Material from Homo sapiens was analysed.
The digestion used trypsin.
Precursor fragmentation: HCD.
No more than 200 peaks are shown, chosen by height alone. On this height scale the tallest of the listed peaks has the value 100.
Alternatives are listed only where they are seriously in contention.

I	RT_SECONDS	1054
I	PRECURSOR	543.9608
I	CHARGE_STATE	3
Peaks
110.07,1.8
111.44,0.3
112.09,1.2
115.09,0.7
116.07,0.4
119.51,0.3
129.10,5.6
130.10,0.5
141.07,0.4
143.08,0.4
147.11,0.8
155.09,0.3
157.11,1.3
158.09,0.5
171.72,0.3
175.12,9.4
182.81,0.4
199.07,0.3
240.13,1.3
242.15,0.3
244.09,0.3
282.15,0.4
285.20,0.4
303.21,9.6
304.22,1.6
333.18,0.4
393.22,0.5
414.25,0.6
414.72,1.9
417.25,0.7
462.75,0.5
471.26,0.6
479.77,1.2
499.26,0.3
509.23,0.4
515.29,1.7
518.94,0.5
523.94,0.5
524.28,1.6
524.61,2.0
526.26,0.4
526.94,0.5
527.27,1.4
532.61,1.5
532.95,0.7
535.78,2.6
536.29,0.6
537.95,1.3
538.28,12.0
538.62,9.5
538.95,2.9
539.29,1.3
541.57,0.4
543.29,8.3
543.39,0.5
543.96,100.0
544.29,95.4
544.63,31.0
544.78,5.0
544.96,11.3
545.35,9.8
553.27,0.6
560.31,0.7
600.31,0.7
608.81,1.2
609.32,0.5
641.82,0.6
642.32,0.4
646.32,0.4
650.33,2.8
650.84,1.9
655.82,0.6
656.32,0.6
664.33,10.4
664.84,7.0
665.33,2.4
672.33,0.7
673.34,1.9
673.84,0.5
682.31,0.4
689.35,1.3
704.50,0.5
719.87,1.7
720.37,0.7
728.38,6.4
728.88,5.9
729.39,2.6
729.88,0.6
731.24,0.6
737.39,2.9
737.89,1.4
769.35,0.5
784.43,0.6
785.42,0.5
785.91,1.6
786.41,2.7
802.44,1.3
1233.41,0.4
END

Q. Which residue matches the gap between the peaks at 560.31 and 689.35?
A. A residue mass of 129.04, that of glutamate (E), matches the observed gap of 129.04.

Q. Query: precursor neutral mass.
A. The expression (m/z − 1.00728) × 3 evaluates to 1628.861 Da.

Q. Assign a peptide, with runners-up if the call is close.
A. RKEEERLEQEKR (confidence 0.99)

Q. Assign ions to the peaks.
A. 112.09 (imm(R-NH3)); 157.11 (y1-H2O); 158.09 (y1-NH3); 175.12 (y1); 285.20 (b2); 303.21 (y2); 304.22 (y2 13C); 414.25 (b3); 414.72 (b6++); 462.75 (b7-NH3++); 471.26 (b7++); 479.77 (y7++); 526.26 (b4-NH3); 527.27 (b8-NH3++); 535.78 (b8++); 536.29 (b8++ 13C); 537.95 (parent-H2O+++); 538.28 (parent-NH3+++); 538.62 (parent-NH3+++ 13C); 538.95 (parent-NH3+++ 13C2); 539.29 (parent-NH3+++ 13C3); 543.96 (parent+++); 544.29 (parent+++ 13C); 544.63 (parent+++ 13C2); 544.96 (parent+++ 13C3); 560.31 (y4); 608.81 (y9++); 609.32 (y9++ 13C); 655.82 (b10-NH3++); 656.32 (b10-NH3++ 13C); 664.33 (b10++); 664.84 (b10++ 13C); 672.33 (b5); 673.34 (y10++); 673.84 (y10++ 13C); 689.35 (y5); 719.87 (b11-NH3++); 720.37 (b11-NH3++ 13C); 728.38 (b11++); 728.88 (b11++ 13C); 729.39 (b11++ 13C2); 729.88 (b11++ 13C3); 737.39 (y11++); 737.89 (y11++ 13C); 784.43 (y6-H2O); 785.42 (y6-NH3); 802.44 (y6)

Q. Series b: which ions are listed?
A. b2, b3, b5, b6, b7, b8, b10 and b11.

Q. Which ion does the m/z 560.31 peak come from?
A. Assignment for m/z 560.31: y4, i.e. the last 4 residues (QEKR), charge 1+.

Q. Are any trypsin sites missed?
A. n = 4; after R1, K2, R6 and K11.